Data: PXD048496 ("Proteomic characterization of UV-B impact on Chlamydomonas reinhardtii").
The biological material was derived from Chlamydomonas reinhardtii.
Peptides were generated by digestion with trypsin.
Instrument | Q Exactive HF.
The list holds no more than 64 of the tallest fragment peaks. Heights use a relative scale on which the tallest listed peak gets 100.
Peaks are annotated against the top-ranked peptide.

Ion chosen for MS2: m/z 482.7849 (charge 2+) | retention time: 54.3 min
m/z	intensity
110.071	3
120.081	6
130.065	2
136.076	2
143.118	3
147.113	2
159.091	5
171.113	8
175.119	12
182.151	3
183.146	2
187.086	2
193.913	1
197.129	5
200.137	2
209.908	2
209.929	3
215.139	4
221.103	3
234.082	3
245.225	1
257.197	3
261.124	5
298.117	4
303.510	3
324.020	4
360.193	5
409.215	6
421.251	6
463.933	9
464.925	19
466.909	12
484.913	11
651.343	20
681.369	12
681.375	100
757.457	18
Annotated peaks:
175.119: y1 +R
421.251: y3 +VF
681.375: y5 +PY
171.113: b2 +VA
143.118: a2
261.124: internal PY
360.193: internal PYV
120.081: immonium F
136.076: immonium Y
ID: VALPYVFR
Confidence: fairly confident
Competing matches: none found
Monoisotopic mass: 963.5542 Da | Error: +1.1 ppm | Backbone bonds with an ion: 4 of 7 | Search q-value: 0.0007 | Order not fixed by the main ion series: V1-A2, P4-Y5, V6-F7